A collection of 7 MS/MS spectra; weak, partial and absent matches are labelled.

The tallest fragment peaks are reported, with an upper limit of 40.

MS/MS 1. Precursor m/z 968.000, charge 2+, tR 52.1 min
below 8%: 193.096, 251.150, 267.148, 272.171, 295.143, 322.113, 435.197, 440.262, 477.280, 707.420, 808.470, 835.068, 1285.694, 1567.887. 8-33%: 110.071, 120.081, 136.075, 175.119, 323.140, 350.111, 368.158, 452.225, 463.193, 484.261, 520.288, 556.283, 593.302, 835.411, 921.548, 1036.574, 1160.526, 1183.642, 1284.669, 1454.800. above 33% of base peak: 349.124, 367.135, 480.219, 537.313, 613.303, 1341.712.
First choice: DNHLLGTFDLTGIPPAPR via the M+1 peak [fairly confident, 90%]
Cleavages seen: 12 of 17 | Organism: Homo sapiens
Fragment ions: imm H (110.07); imm F (120.08); y(1) (175.12); internal-HL (251.15); y(2) (272.17); b(3)-H2O (349.12); b(3)-NH3 (350.11); b(3) (367.14); y(4) (440.26); a(4) (452.23); b(4)-NH3 (463.19); b(4) (480.22); y(5)-NH3 (520.29); y(5) (537.31); b(5) (593.30); y(7) (707.42); y(8) (808.47); y(9) (921.55); y(10) (1036.57); y(11) (1183.64); y(13) (1341.71); y(14) (1454.80); y(15) (1567.89)

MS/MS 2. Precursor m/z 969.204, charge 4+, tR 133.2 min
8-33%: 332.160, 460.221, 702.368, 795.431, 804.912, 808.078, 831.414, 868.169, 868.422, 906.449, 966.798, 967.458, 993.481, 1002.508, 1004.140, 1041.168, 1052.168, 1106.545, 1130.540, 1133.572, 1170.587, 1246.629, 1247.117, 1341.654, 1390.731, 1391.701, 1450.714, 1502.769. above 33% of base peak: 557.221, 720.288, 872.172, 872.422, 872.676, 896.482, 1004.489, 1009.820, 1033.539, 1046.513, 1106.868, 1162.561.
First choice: GESDPAYQQYQDAANNLREDYKFHHTFSTEIAK [fairly confident, 90%]
Cleavages seen: 10 of 32 | Organism: Homo sapiens
Fragment ions: internal-PAY (332.16); internal-PAYQ (460.22); b(6) (557.22); b(7) (720.29); y(7) (795.43); y(13)++ (804.91); y(21)+++ (831.41); y(8) (896.48); y(24)+++ (966.80); y(9) (1033.54); y(26)+++ (1052.17); y(27)+++ (1106.55); y(29)+++ (1162.56); y(10) (1170.59); y(21)++ (1246.63)

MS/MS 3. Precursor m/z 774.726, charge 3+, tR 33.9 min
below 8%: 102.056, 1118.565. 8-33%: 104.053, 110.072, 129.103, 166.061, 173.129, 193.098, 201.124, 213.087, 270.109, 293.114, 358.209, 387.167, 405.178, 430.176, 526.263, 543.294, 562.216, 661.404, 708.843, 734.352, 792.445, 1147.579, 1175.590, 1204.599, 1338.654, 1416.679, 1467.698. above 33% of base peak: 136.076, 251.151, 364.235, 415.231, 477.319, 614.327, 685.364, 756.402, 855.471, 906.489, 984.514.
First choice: IHILPSMNPDGYEVAAAQGPNK [confident, 99%]
Cleavages seen: 16 of 21 | Organism: Homo sapiens
Fragment ions: imm E (102.06); imm M (104.05); imm H (110.07); y(1)-H2O (129.10); imm Y (136.08); internal-PD (213.09); b(2) (251.15); internal-PDG (270.11); internal-YE (293.11); y(3) (358.21); b(3) (364.24); y(4) (415.23); internal-PSMN (430.18); b(4) (477.32); y(5)-NH3 (526.26); y(5) (543.29); internal-PDGYE (562.22); y(6) (614.33); b(6) (661.40); y(7) (685.36); y(14)++ (708.84); b(13)++ (734.35); y(8) (756.40); b(7) (792.45); y(9) (855.47); b(8) (906.49); y(10) (984.51); b(10) (1118.57); y(11) (1147.58); b(11) (1175.59); y(12) (1204.60); b(12) (1338.65); y(14) (1416.68); b(13) (1467.70)

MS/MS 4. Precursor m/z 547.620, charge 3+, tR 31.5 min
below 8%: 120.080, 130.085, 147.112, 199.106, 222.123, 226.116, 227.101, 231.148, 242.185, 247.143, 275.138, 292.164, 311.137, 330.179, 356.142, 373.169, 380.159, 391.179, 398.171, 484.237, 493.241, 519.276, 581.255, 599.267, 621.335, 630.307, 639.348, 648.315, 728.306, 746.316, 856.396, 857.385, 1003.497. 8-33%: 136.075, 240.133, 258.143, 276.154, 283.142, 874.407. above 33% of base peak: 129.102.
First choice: KYFSLKPEEKDEK [confident, 99%]
Cleavages seen: 8 of 12 | Organism: Homo sapiens
Fragment ions: imm F (120.08); y(1)-H2O (129.10); y(1)-NH3 (130.09); imm Y (136.08); y(1) (147.11); y(2)-H2O (258.14); b(2)-NH3 (275.14); y(2) (276.15); b(2) (292.16); internal-PEE (356.14); y(3)-H2O (373.17); internal-YFS-H2O (380.16); y(3) (391.18); internal-YFS (398.17); internal-KPEE (484.24); y(8)-NH3++ (493.24); y(4) (519.28); internal-PEEKD (599.27); b(5)-H2O (621.34); y(5)-H2O (630.31); b(5) (639.35); y(5) (648.32); internal-PEEKDE (728.31); y(7)-H2O (856.40); y(7)-NH3 (857.39); y(7) (874.41)

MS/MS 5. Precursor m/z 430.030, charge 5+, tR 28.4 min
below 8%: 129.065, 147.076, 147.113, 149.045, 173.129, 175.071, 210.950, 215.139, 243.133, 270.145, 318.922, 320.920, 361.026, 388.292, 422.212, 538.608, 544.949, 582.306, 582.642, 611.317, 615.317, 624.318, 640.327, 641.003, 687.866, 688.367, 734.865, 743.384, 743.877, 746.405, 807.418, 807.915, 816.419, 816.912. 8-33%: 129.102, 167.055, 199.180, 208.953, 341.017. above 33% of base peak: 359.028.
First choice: IISSIEQKEEN[Deamidated]KGGEDKLK [tentative, 50%]; IISSIEQ[Deamidated]KEENKGGEDKLK [tentative, 40%]
Localization is not certain.
Organism: Homo sapiens
Fragment ions for the leading candidate: y(1)-H2O (129.10); y(1) (147.11); a(2) (199.18); y(3) (388.29); y(14)+++ (544.95); y(15)+++ (582.64); y(11)-H2O++ (615.32); y(11)++ (624.32); y(12)++ (688.37); y(13)-H2O++ (743.38); y(13)-NH3++ (743.88); y(7) (746.41); y(14)-H2O++ (807.92); y(14)++ (816.91)

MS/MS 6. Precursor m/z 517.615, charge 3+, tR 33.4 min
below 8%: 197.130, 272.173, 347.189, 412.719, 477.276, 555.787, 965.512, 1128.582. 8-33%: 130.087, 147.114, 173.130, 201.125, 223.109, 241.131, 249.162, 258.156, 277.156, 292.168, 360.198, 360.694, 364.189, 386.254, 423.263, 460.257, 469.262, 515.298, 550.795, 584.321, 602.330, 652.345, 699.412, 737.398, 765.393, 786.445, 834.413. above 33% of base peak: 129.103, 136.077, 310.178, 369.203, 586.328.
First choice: TRKESYSIYIYK [confident, 99%]
Cleavages seen: 10 of 11 | Organism: Homo sapiens
Fragment ions: y(1)-H2O (129.10); y(1)-NH3 (130.09); imm Y (136.08); y(1) (147.11); internal-SI-CO (173.13); internal-SI (201.13); b(2)-NH3 (241.13); internal-IY-CO (249.16); b(2) (258.16); internal-IY (277.16); y(2)-H2O (292.17); y(2) (310.18); internal-YSI (364.19); b(3) (386.25); y(3) (423.26); internal-SIYI (477.28); b(4) (515.30); b(9)-H2O++ (555.79); b(5)-H2O (584.32); y(4) (586.33); b(5) (602.33); y(5) (699.41); a(6) (737.40); b(6) (765.39); y(6) (786.45); b(7)-H2O (834.41); b(8) (965.51); b(9) (1128.58)

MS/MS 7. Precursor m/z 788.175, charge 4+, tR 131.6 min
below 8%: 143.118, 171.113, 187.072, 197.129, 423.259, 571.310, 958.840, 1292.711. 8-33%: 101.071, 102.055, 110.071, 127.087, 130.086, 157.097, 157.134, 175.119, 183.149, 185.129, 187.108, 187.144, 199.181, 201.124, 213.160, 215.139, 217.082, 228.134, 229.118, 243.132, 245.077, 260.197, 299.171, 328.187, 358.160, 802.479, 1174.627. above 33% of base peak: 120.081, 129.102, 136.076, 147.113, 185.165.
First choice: VLDELTLARTDLEM[Oxidation]QIEGLKEELAYLK [tentative, 55%]
Fragment ions: imm Q (101.07); imm E (102.06); y(1)-H2O (129.10); y(1)-NH3 (130.09); imm Y (136.08); y(1) (147.11); a(2) (185.17); b(2) (213.16); y(2) (260.20); b(3) (328.19); internal-LDE (358.16); y(3) (423.26); y(11) (1292.71)

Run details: Sample origin: Homo sapiens. Protein digestion was performed with trypsin. Precursor fragmentation: HCD.